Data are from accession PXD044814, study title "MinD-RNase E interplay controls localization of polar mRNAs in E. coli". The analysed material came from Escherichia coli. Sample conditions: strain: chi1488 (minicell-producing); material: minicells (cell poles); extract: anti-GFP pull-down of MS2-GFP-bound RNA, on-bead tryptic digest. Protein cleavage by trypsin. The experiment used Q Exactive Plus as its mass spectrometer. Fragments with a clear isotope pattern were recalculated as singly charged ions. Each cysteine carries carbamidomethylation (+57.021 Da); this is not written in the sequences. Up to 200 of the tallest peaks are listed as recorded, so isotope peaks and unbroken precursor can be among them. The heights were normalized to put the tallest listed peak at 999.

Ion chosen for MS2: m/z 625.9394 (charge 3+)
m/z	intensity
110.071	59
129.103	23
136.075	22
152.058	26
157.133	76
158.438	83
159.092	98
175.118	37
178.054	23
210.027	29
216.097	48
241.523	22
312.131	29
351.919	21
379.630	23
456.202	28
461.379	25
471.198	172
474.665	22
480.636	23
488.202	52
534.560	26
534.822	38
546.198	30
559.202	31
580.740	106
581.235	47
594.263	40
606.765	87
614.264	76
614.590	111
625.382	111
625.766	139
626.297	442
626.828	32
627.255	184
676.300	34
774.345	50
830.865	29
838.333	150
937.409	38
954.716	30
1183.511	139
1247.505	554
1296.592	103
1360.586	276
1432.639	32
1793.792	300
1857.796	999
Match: QSNWLSGQHGEEGGSM[+15.9949]R (confidence 90%)
Modified residues: oxidation on M16; Elemental formula: C75H114N26O29S; Monoisotopic mass: 1874.7966 Da; Precursor mass error: -0.1 ppm; Species: Escherichia coli; Residues the ladder does not order: Q1-S2, N3-W4, G7-Q8, G10-M16
Annotated peaks:
1247.505  y12
1360.586  y13
838.333  y8
1183.511  y12-CH4SO
580.740  y11++
1296.592  y13-CH4SO
159.092  Imm-W
110.071  Imm-H
488.202  y9++
216.097  b2
175.118  y1
830.865  y15++
312.131  b3-H2O
456.202  y9-CH4SO++